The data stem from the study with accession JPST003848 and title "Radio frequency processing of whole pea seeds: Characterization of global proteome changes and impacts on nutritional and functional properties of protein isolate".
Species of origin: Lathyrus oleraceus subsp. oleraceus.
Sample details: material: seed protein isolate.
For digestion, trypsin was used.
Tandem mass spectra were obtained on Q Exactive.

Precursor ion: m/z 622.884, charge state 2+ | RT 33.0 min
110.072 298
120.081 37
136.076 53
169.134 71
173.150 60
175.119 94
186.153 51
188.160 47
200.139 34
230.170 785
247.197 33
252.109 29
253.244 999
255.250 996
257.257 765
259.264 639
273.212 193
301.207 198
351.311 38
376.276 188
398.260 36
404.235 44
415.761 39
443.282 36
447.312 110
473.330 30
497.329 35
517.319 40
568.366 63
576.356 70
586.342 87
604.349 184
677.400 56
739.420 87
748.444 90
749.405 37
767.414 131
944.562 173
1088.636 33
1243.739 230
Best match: (+229.16)-APVATEAK(+229.16)
Chance of being right: 99%
Runners-up: nothing close
Molecular formula: C50[13C]8H99N11[15N]2O16
Monoisotopic mass: 1243.7542 Da
Share of listed intensity explained: 28%
Bonds covered: 7 of 7
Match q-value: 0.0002
Taxon: Pisum sativum
Neutral mass: 1243.753 Da
Residues the ladder does not order: none
Identified fragments: 230.170 (whole tag), 273.212 (a1), 301.207 (b1), 376.276 (y1), 398.260 (b2), 447.312 (y2), 497.329 (b3), 568.366 (b4), 576.356 (y3), 677.400 (y4), 748.444 (y5), 944.562 (y7)